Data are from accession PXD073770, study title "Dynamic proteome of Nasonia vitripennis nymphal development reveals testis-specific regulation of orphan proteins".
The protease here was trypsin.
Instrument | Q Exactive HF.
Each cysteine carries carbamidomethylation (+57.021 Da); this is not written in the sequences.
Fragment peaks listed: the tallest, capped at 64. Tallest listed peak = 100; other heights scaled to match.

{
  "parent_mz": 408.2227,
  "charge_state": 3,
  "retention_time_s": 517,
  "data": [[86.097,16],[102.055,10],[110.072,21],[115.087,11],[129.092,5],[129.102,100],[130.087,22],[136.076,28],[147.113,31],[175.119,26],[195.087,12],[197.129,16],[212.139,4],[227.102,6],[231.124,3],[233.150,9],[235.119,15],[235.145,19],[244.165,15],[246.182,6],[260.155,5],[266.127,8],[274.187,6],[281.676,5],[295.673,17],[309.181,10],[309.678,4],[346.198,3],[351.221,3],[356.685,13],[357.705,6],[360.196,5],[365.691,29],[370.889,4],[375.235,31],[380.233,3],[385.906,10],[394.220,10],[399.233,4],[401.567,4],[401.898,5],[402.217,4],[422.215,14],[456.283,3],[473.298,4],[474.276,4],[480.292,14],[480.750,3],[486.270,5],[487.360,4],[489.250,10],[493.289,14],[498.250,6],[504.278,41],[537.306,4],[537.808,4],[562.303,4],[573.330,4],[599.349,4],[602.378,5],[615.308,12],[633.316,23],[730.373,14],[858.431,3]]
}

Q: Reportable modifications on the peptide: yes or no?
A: None.

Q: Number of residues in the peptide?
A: It has 11 residues.

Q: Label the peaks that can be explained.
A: 102.055 -> imm E, 110.072 -> imm H, 175.119 -> y1, 266.127 -> HGA internal, 274.187 -> y2, 295.673 -> b6^2, 356.685 -> y6-H2O^2, 360.196 -> b7^2, 365.691 -> y6^2, 375.235 -> y3, 394.220 -> KHGA internal, 402.217 -> p-H2O^3, 486.270 -> y4-H2O, 493.289 -> b5, 498.250 -> y9^2, 504.278 -> y4, 615.308 -> y5-H2O, 633.316 -> y5, 730.373 -> y6, 858.431 -> y8

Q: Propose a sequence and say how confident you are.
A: VKHGAPEETVR
P(correct): 99%

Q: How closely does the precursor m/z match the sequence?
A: The m/z calculates to 408.2228, so the error is -0.3 ppm.

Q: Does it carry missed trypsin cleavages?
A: 1, on the C-terminal side of K2.

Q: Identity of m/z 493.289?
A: m/z 493.289 is assigned as b5, that is, the first 5 residues (VKHGA), charge 1+.

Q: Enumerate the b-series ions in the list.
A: b5, b6 and b7.